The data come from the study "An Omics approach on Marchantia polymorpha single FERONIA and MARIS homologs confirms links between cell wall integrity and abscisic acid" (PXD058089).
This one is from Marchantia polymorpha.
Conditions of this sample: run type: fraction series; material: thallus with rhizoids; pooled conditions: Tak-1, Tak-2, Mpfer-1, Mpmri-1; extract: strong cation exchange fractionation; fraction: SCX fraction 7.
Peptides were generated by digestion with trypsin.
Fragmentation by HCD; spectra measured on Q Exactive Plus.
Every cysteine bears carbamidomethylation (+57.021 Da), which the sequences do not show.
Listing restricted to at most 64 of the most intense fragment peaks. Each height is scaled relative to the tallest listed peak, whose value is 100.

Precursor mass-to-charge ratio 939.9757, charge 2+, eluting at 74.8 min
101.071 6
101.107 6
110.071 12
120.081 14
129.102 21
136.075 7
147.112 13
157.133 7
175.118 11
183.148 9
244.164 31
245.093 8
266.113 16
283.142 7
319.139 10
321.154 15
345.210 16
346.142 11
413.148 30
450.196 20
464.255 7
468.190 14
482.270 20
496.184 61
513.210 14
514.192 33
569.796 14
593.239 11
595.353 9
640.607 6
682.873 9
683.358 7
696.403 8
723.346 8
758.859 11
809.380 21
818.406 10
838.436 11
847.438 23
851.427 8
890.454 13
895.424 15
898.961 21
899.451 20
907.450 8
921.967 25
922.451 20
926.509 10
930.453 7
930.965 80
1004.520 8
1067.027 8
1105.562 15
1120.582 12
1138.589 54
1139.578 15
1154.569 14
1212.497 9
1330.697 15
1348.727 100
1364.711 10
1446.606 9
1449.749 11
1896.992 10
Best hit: QGPM[Oxidation]TPLPDMVTIHTPK [almost certain]
Modified residues: oxidation on M4
Monoisotopic mass: 1877.9379 Da
Intensity explained: 60%
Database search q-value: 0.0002
What each peak is:
101.071 6 a1
101.107 6 immonium K
110.071 12 immonium H
120.081 14 n/a
129.102 21 y1-H2O
136.075 7 n/a
147.112 13 y1
157.133 7 n/a
175.118 11 n/a
183.148 9 n/a
244.164 31 y2
245.093 8 internal PM[Oxidation]
266.113 16 b3-NH3
283.142 7 b3
319.139 10 n/a
321.154 15 n/a
345.210 16 y3
346.142 11 internal PM[Oxidation]T
413.148 30 b4-NH3
450.196 20 n/a
464.255 7 y4-H2O
468.190 14 n/a
482.270 20 y4
496.184 61 n/a
513.210 14 b5-H2O
514.192 33 b5-NH3
569.796 14 y10 2+
593.239 11 n/a
595.353 9 y5
640.607 6 n/a
682.873 9 n/a
683.358 7 n/a
696.403 8 y6
723.346 8 b7-H2O
758.859 11 b14-H2O 2+
809.380 21 b15-H2O 2+
818.406 10 b15 2+
838.436 11 y15-H2O 2+
847.438 23 y15 2+
851.427 8 n/a
890.454 13 n/a
895.424 15 n/a
898.961 21 n/a
899.451 20 n/a
907.450 8 n/a
921.967 25 n/a
922.451 20 n/a
926.509 10 y8
930.453 7 n/a
930.965 80 prec-H2O 2+
1004.520 8 n/a
1067.027 8 n/a
1105.562 15 n/a
1120.582 12 y10-H2O
1138.589 54 y10
1139.578 15 n/a
1154.569 14 n/a
1212.497 9 n/a
1330.697 15 y12-H2O
1348.727 100 y12
1364.711 10 n/a
1446.606 9 n/a
1449.749 11 y13
1896.992 10 n/a